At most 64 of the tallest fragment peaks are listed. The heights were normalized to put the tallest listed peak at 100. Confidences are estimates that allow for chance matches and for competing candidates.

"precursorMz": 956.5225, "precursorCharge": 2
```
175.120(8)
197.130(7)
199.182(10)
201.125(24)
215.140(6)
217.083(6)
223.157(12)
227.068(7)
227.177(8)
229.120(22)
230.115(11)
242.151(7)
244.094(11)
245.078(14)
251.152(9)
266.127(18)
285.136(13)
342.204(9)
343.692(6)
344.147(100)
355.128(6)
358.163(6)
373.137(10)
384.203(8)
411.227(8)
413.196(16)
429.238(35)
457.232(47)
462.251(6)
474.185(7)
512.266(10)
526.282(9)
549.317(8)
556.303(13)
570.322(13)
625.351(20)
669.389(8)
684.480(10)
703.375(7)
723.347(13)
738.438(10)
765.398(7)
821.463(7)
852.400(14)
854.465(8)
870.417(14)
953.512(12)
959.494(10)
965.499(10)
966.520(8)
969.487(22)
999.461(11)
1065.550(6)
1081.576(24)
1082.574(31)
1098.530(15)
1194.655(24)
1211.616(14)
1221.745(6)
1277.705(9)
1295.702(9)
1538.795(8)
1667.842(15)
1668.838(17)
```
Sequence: IDDIIVFHQLTQDEII, 0.90
Monoisotopic mass: 1910.9989 Da
Precursor error: +16.5 ppm
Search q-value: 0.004
Protein: ATP-dependent Clp protease ATP-binding subunit ClpC1 (clpC1, A0R574)
Taxon: Mycolicibacterium smegmatis
Cleavage: one end was not made by the enzyme
Identified fragments:
| m/z | ion |
|---|---|
| 959.494 | y8 |
| 229.120 | b2 |
| 344.147 | b3 |
| 457.232 | b4 |
| 570.322 | b5 |
| 669.389 | b6 |
| 953.512 | b8 |
| 1081.576 | b9 |
| 1194.655 | b10 |
| 1295.702 | b11 |
| 1538.795 | b13 |
| 1667.842 | b14 |
| 227.177 | y2-H2O |
| 1277.705 | b11-H2O |
| 703.375 | b12-H2O^2 |
| 201.125 | a2 |
| 429.238 | a4 |
| 342.204 | int DII |
| 355.128 | int QDE-H2O |
| 358.163 | int DEI |
| 373.137 | int QDE |
| 384.203 | int VFH |
| 413.196 | int FHQ |
| 474.185 | int TQDE |
| 512.266 | int VFHQ |
| 526.282 | int FHQL |
| 1082.574 | b9+i |
| 1668.838 | b14+i |

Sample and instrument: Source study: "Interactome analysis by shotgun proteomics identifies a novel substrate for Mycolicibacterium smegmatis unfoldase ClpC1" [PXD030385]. In terms of species, the sample is from Mycolicibacterium smegmatis MC2 155. For digestion, trypsin was used. The instrument used was Q Exactive.